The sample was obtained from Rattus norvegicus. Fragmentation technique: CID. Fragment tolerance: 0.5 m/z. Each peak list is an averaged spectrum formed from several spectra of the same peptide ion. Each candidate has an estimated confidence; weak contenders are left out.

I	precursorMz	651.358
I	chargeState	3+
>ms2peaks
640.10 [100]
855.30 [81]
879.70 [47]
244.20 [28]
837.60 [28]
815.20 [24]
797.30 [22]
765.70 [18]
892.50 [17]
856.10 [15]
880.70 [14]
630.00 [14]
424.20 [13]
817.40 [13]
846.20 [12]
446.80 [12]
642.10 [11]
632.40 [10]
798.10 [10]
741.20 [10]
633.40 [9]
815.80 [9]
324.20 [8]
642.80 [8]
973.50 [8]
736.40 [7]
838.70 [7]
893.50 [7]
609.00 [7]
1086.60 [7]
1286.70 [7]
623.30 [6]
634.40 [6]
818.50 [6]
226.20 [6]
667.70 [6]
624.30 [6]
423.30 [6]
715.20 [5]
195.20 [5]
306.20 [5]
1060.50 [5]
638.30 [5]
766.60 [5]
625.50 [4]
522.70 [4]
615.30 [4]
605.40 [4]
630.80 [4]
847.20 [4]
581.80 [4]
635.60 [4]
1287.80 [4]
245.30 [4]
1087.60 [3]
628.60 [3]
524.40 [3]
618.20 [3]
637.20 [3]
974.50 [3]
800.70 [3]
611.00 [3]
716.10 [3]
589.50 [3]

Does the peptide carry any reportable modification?
No, none.

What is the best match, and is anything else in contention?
{"GHEVTVLRPSASVFLDPK": "99%"}

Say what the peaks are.
195.20 b2
226.20 y2-H2O
244.20 y2
306.20 b3-H2O
324.20 b3
423.30 b4
446.80 b8^2+
524.40 b5
605.40 b6-H2O
623.30 b6
632.40 y17^3+
715.20 y13^2+
736.40 b7
741.20 b14^2+
765.70 y14^2+
797.30 b15^2+
815.20 y15^2+
846.20 b16-H2O^2+
855.30 b16^2+
879.70 y16^2+
892.50 b8
893.50 b8 13C
1060.50 y10

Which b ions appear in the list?
b2, b3, b4, b5, b6, b7, b8, b14, b15 and b16.

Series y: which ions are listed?
y2, y10, y13, y14, y15, y16 and y17.

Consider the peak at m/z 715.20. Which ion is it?
The peak at m/z 715.20 is y13^2+: the last 13 residues (VLRPSASVFLDPK), charge 2+.